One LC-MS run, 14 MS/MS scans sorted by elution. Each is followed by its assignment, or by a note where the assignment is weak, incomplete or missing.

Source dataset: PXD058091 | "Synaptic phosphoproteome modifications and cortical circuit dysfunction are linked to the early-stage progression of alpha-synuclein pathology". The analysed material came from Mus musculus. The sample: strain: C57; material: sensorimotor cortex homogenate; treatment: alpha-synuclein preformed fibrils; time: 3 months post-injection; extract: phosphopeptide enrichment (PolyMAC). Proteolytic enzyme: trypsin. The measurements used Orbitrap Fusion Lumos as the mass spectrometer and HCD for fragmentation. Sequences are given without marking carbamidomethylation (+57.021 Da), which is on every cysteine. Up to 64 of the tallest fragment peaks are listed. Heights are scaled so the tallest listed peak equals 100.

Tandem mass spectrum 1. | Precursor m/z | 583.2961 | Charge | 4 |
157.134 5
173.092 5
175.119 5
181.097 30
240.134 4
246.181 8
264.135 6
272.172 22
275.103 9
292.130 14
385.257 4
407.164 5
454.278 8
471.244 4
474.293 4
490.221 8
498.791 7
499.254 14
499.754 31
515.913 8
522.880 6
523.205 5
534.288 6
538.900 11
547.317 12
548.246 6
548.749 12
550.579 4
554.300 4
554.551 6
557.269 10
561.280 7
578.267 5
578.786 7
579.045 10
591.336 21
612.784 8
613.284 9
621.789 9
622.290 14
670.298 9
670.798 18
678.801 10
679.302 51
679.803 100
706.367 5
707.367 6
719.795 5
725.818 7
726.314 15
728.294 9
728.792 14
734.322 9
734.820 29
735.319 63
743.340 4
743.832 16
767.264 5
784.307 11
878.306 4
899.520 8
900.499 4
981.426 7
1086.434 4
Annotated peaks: 547.317: y10^2, 579.045: precursor-NH3^4, 899.520: y8, 246.181: y2, 498.791: y9^2, 173.092: a2, 474.293: y4
Putative IDs:
- EADSKPVSQKS(+79.97)PPPAEKVEVK - low, 45%
- EADSKPVS(+79.97)QKSPPPAEKVEVK - very low, 25%
- EADS(+79.97)KPVSQKSPPPAEKVEVK - very low, 20%

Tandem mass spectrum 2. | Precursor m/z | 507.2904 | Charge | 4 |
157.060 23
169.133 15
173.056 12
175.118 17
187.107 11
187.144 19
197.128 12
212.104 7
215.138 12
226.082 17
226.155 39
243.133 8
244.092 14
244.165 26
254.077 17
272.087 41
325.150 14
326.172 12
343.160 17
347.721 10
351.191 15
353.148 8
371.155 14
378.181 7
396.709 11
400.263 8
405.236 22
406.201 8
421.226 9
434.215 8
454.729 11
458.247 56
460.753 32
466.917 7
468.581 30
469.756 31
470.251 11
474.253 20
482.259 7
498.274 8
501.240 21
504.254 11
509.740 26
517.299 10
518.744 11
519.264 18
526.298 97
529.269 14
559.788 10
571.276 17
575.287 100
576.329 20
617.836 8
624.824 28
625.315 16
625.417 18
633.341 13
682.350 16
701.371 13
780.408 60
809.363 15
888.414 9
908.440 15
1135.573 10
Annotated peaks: 780.408: y13^2, 175.118: y1, 571.276: y4, 682.350: y11^2, 908.440: y7, 504.254: y8^2, 454.729: y7^2, 1135.573: y9, 434.215: y3
Putative IDs:
- IKPKPVEVQVVTHHMQR - fairly high, 90%
Mods: none
Molecular formula: C90H152N28O23S

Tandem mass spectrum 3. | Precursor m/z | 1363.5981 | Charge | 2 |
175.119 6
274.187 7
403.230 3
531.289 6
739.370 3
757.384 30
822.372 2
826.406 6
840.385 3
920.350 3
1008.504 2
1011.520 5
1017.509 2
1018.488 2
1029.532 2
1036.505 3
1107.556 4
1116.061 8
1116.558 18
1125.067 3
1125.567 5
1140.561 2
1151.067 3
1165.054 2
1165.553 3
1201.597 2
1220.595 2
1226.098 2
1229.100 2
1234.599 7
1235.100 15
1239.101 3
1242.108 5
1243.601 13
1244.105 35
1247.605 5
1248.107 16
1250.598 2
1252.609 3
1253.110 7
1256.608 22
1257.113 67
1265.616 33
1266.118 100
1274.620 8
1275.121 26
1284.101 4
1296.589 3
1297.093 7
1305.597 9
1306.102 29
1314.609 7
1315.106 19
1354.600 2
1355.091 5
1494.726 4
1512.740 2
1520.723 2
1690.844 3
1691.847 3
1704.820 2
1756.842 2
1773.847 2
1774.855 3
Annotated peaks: 757.384: y6, 1315.106: precursor-H3PO4^2 M+1, 1116.558: y20-H3PO4^2 M+1, 1116.061: y20-H3PO4^2, 1314.609: precursor-H3PO4^2, 274.187: y2, 531.289: y4, 175.119: y1, 826.406: y7-H3PO4, 1011.520: y9-H3PO4, 1355.091: precursor-NH3^2, 1494.726: y13-H3PO4, 1165.553: y20^2 M+1, 1691.847: y15-H3PO4 M+1, 920.350: b8-H2O, 840.385: b8-H3PO4, 739.370: y6-H2O, 403.230: y3, 1690.844: y15-H3PO4, 1036.505: b10-H3PO4, 1704.820: b16-H3PO4, 1165.054: y20^2, 1354.600: precursor-H2O^2, 1140.561: y10-H3PO4
Putative IDs:
- ETS(+79.97)PTRGEPVPAWEGKS(+79.97)PEQEVR - fairly high, 90%
- ET(+79.97)SPTRGEPVPAWEGKS(+79.97)PEQEVR - very low, 10%
Mods: phosphorylation on S3 and phosphorylation on S17
Molecular formula: C110H174N32O45P2

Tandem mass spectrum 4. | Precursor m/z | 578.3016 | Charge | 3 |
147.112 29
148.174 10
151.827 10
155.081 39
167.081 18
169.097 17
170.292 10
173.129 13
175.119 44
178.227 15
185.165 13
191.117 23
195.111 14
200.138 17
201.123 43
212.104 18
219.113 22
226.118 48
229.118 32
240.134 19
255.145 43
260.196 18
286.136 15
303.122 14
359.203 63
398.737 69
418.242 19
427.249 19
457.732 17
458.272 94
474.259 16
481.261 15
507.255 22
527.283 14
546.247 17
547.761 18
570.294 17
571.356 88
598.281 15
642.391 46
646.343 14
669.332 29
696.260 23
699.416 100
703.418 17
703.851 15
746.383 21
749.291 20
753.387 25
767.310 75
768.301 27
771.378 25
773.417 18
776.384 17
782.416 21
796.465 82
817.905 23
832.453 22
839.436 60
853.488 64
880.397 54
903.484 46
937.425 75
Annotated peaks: 699.416: y7, 458.272: y4, 571.356: y5, 796.465: y8, 767.310: b7, 937.425: b9, 398.737: y8^2, 853.488: y9, 359.203: y3, 839.436: b9-H3PO4, 880.397: b8, 226.118: int. PGA, 642.391: y6, 175.119: y1, 255.145: y2-NH3, 155.081: b2-H3PO4, 669.332: b7-H3PO4, 771.378: b16-NH3^2, 782.416: b8-H3PO4, 749.291: b7-H2O, 418.242: y9-H2O^2, 427.249: y9^2, 212.104: int. GPG, 546.247: b11^2
Putative IDs:
- AT(+79.97)RSAEALGPGALVSPR - low, 50%
- ATRS(+79.97)AEALGPGALVSPR - low, 40%

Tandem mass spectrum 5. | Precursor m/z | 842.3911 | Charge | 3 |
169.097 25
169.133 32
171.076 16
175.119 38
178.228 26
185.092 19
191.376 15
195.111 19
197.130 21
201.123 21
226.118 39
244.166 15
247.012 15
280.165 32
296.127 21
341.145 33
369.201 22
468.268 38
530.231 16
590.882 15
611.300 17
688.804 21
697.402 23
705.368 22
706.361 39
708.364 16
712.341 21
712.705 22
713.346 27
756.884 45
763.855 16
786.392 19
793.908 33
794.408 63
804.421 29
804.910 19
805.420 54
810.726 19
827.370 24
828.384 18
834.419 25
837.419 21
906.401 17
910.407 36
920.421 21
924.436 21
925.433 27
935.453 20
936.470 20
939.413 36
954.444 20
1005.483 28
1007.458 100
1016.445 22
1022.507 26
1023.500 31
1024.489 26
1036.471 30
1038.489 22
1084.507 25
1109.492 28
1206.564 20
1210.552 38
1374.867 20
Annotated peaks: 1007.458: y9-H3PO4, 468.268: y4, 175.119: y1, 910.407: y8-H3PO4, 169.133: a2, 804.421: b7, 1022.507: b9, 827.370: y7, 705.368: b6, 369.201: y3, 197.130: b2, 712.341: y6, 935.453: b8
Putative IDs:
- VPHLEEVMSPVTTPT(+79.97)DEDVGHR - fairly high, 85%
Mods: phosphorylation on T15
Molecular formula: C104H166N29O40PS

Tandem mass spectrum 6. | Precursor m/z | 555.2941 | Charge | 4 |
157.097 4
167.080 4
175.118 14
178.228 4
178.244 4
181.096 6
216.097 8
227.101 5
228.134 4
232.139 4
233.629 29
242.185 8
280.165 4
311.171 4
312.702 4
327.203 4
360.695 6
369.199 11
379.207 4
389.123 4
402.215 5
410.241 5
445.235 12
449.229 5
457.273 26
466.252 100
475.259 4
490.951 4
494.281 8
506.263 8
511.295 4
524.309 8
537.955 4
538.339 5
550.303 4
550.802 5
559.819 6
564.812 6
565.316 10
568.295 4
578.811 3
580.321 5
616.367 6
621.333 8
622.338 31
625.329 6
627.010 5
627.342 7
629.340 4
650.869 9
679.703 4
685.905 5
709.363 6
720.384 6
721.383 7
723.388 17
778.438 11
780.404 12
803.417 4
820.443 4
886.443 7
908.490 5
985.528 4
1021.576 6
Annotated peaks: 466.252: y4, 622.338: y6, 233.629: y4^2, 723.388: y7, 175.118: y1, 445.235: y9-H3PO4^2, 778.438: b15-H3PO4^2, 369.199: y3, 565.316: y5, 650.869: b12-H3PO4^2, 242.185: b2, 559.819: b10^2, 616.367: b11^2, 1021.576: b9, 709.363: int. PVHFVE, 580.321: int. PVHFV, 227.101: int. EP, 402.215: y8-NH3^2, 550.802: y11-H3PO4^2 M+1, 449.229: y4-NH3, 550.303: y11-H3PO4^2, 311.171: int. GVPG, 157.097: int. GV, 511.295: b9^2, 820.443: y8, 803.417: y8-NH3
Putative IDs:
- IKAPVHFVEPLS(+79.97)PTGVPGHR - high, 99%
Mods: phosphorylation on S12
Molecular formula: C99H157N28O28P

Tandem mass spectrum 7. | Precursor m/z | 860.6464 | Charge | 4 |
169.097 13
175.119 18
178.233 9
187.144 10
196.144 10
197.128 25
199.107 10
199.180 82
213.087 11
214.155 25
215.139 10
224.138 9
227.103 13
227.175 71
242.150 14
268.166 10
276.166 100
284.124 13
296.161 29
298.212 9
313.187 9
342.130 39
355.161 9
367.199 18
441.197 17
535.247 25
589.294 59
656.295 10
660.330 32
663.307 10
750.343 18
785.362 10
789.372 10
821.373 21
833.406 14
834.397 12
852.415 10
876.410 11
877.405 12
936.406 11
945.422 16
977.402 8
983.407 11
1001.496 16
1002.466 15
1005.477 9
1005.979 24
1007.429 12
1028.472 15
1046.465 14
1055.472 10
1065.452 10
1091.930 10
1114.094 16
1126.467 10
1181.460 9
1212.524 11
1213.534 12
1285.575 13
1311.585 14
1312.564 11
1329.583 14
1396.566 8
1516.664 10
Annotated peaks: 276.166: y2, 589.294: y5, 660.330: y6, 296.161: b3-NH3, 214.155: a2, 367.199: b4-NH3, 175.119: y1, 945.422: y9-H3PO4, 1046.465: y10-H3PO4, 242.150: b2, 1329.583: y13-H3PO4, 284.124: int. ADP, 877.405: y8 M+1, 876.410: y8, 789.372: y7, 1055.472: b29^3, 224.138: b2-H2O, 313.187: b3
Putative IDs:
- QLAALTLEDEEEVKKEADPGETS(+79.97)SEAPSETR - medium, 75%
- QLAALTLEDEEEVKKEADPGETSS(+79.97)EAPSETR - very low, 10%
- QLAALTLEDEEEVKKEADPGET(+79.97)SSEAPSETR - very low, 5%

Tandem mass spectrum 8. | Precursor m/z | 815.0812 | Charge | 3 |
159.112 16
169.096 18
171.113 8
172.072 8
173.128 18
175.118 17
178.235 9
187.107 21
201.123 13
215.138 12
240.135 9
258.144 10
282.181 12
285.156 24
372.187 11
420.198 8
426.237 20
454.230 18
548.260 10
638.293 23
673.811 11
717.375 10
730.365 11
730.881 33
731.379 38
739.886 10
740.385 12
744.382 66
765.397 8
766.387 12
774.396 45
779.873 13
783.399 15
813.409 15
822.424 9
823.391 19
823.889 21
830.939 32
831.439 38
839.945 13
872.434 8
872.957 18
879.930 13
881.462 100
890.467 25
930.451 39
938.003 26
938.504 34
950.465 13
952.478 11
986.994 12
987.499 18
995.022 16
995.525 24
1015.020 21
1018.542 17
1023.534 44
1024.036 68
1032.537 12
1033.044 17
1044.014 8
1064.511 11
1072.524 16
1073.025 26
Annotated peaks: 881.462: y16-H3PO4^2, 1024.036: y19-H3PO4^2 M+1, 744.382: y6, 774.396: y14-H3PO4^2, 1023.534: y19-H3PO4^2, 930.451: y16^2, 731.379: y13-H3PO4^2 M+1, 831.439: y15-H3PO4^2 M+1, 938.504: y17-H3PO4^2 M+1, 730.881: y13-H3PO4^2, 830.939: y15-H3PO4^2, 1073.025: y19^2 M+1, 938.003: y17-H3PO4^2, 285.156: int. IGN, 995.525: y18-H3PO4^2 M+1, 187.107: b2, 823.889: y14^2 M+1, 823.391: y14^2, 169.096: b2-H2O, 173.128: int. SI-CO, 987.499: y17^2 M+1, 454.230: b5-NH3, 175.118: y1, 995.022: y18-H3PO4^2, 159.112: a2, 1072.524: y19^2, 813.409: y7-H3PO4, 879.930: y15^2, 201.123: int. SI, 950.465: y8-H3PO4, 779.873: y13^2, 282.181: b3-H2O, 215.138: int. IT, 986.994: y17^2, 372.187: int. SIGN, 548.260: y4, 258.144: int. SIG, 240.135: int. SIG-H2O, 420.198: y3, 172.072: int. GN, 171.113: int. IG, 1044.014: y18^2
Putative IDs:
- VSIGNITLSPAVSRHS(+79.97)PVQMNR - fairly high, 95%
Mods: phosphorylation on S16
Molecular formula: C100H172N33O34PS

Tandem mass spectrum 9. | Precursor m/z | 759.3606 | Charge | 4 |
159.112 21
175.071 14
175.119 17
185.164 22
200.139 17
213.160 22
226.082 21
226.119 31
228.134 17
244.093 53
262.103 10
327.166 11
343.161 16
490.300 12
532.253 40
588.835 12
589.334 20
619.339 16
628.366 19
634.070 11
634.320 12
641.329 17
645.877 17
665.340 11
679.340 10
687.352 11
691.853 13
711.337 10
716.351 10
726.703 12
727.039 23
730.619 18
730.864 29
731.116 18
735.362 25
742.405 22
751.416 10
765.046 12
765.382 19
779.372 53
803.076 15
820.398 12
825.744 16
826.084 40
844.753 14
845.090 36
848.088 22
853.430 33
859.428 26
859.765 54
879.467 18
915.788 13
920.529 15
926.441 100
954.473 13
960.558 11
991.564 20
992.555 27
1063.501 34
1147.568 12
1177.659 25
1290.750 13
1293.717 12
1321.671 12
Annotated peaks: 926.441: y7, 779.372: y6, 244.093: b3-H2O, 532.253: y8^2, 1063.501: y8, 175.119: y1, 619.339: y5, 343.161: b4-H2O, 175.071: b2, 490.300: y4, 262.103: b3
Putative IDs:
- SSSVTSIDKESRETIS(+79.97)ALHFCETLTR - low, 40%
- SSSVTSIDKESRET(+79.97)ISALHFCETLTR - very low, 15%
- SSSVTSIDKES(+79.97)RETISALHFCETLTR - very low, 15%
- SSSVTS(+79.97)IDKESRETISALHFCETLTR - very low, 15%

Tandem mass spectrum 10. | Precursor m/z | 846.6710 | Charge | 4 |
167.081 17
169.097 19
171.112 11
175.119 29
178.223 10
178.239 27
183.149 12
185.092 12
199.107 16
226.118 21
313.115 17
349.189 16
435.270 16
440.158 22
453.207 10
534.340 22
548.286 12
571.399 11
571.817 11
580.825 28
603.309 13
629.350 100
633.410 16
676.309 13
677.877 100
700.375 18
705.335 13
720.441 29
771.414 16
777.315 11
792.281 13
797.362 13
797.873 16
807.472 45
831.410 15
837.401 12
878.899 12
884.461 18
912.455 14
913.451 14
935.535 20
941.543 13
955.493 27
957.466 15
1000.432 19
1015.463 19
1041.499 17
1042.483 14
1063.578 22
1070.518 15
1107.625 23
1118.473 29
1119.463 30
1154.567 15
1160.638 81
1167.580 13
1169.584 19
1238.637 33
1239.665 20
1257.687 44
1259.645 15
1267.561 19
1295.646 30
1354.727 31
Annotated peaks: 629.350: y12^2, 677.877: y13^2, 1160.638: y11, 807.472: y7, 1257.687: y12, 1238.637: b12, 1354.727: y13, 1295.646: b13, 720.441: y6, 175.119: y1, 580.825: y11^2, 955.493: b10, 534.340: y4, 1063.578: y10, 226.118: int. QP, 1239.665: y12-H2O, 935.535: y8, 169.097: b2, 1015.463: b20^2, 700.375: b7, 167.081: int. PS-H2O, 633.410: y5, 435.270: y3, 771.414: b8, 199.107: int. PT, 349.189: int. PPPG, 185.092: int. PS, 171.112: int. PT-CO, 571.817: y11-H2O^2
Putative IDs:
- APPSPHIAPSPWGPSS(+79.97)PTGQPPPGAQSSVVIFR - medium, 70%
- APPSPHIAPSPWGPS(+79.97)SPTGQPPPGAQSSVVIFR - very low, 20%
- APPSPHIAPSPWGPSSPT(+79.97)GQPPPGAQSSVVIFR - very low, 5%

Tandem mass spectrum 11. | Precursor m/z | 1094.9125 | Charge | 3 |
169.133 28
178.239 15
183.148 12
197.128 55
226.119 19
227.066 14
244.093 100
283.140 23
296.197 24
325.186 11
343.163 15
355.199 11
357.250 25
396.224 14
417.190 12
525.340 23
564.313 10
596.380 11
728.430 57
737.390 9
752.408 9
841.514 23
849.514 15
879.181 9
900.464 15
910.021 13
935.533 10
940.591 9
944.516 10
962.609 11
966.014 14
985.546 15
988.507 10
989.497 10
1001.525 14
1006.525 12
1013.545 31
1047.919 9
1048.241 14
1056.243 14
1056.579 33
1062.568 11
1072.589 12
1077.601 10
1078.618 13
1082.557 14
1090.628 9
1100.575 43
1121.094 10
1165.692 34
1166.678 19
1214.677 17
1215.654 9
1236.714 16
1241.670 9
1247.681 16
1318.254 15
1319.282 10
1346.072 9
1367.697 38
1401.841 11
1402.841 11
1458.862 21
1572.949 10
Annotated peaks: 728.430: y7, 1100.575: b10, 1367.697: b13-H3PO4, 1165.692: y11, 1013.545: b9, 841.514: y8, 283.140: int. PGQ, 226.119: int. PGA, 985.546: a9, 900.464: b8, 1082.557: b10-H2O, 396.224: int. APQV, 417.190: b3, 325.186: int. PQV, 1241.670: y24^2, 940.591: y9
Putative IDs:
- MERPSISVISPTS(+79.97)PGALKDAPQVLPGQLSVK - medium, 75%
- MERPSISVISPT(+79.97)SPGALKDAPQVLPGQLSVK - very low, 10%

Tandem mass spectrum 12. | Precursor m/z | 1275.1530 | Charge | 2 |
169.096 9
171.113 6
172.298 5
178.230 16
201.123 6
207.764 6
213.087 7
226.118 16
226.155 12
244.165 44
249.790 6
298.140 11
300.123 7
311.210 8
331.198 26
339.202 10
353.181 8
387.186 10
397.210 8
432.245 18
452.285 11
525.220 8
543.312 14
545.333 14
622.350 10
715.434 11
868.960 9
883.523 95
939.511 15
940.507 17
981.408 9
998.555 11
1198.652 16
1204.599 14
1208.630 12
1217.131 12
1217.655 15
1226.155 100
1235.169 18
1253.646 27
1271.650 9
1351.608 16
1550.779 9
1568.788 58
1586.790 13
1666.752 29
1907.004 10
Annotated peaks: 1226.155: precursor-H3PO4^2, 883.523: y9, 1568.788: b15-H3PO4, 244.165: y2, 1666.752: b15, 1253.646: b12-H3PO4, 331.198: y3, 432.245: y4, 226.118: int. PAG, 1198.652: y12, 1351.608: b12, 545.333: y5, 226.155: y2-H2O, 715.434: y7, 452.285: int. PAGLL, 998.555: y10, 1907.004: b19-H3PO4, 339.202: int. PAGL, 387.186: b4, 169.096: int. PA, 397.210: int. LDPA, 213.087: int. DP, 201.123: int. SI, 171.113: b2
Putative IDs:
- AVSEVSINRS(+79.97)LDSLDPAGLLTSPK - low, 45%
- AVSEVS(+79.97)INRSLDSLDPAGLLTSPK - low, 40%

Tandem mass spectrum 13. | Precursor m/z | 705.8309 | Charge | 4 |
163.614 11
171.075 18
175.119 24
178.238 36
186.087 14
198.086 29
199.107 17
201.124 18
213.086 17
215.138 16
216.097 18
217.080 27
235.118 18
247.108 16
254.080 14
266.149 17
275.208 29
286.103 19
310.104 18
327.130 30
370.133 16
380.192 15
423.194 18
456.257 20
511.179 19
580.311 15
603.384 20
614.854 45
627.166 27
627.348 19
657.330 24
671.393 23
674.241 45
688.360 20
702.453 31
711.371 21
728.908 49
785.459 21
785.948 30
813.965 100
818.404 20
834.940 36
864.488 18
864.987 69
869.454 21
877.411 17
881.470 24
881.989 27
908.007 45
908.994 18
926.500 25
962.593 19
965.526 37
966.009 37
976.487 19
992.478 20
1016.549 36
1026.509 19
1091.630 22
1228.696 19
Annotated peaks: 813.965: y14^2, 728.908: y12^2, 908.007: y16^2, 614.854: y10^2, 965.526: y17^2, 702.453: y6, 275.208: y2, 627.166: b5, 671.393: y11^2, 1091.630: y9, 785.459: y13^2, 603.384: y5, 1228.696: y10, 962.593: y8, 864.488: y15^2, 380.192: int. LHE
Putative IDs:
- DS(+79.97)SQEYTDSTGIDLHEFLVNTLKK - low, 55%
- DSS(+79.97)QEYTDSTGIDLHEFLVNTLKK - low, 40%

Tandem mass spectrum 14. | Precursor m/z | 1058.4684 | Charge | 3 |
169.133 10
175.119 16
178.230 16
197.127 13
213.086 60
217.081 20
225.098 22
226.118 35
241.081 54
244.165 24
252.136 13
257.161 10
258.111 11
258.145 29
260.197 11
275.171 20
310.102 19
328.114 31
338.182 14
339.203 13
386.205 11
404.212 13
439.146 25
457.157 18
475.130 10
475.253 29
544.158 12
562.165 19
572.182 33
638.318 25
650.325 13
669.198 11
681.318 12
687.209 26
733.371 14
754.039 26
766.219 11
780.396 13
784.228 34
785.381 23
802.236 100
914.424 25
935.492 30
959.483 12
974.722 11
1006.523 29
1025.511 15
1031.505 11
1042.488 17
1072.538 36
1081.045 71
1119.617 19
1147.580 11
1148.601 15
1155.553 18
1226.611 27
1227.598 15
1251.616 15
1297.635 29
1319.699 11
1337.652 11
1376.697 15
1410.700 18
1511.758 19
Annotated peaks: 802.236: b7-H3PO4, 1081.045: y19^2, 241.081: b2-H3PO4, 1072.538: y19-NH3^2, 226.118: int. PQ, 572.182: b5-H3PO4, 328.114: b3-H3PO4, 1297.635: y11, 475.253: y4, 258.145: y2-NH3, 1226.611: y10, 687.209: b6-H3PO4, 638.318: y5, 914.424: y7, 785.381: y6, 225.098: int. SH, 217.081: int. ES, 275.171: y2, 1511.758: y13, 457.157: b4-H3PO4, 1155.553: y9, 1410.700: y12, 1042.488: y8, 650.325: int. PQLSSH, 404.212: y3, 339.203: int. IPQ, 959.483: y17-H2O^2, 386.205: y3-H2O, 257.161: y2-H2O, 475.130: int. EDDD
Putative IDs:
- (+42.01)-S(+79.97)ESEDDDIPQLSSHTLAALQEFYAEQK - medium, 70%
- (+42.01)-SES(+79.97)EDDDIPQLSSHTLAALQEFYAEQK - very low, 25%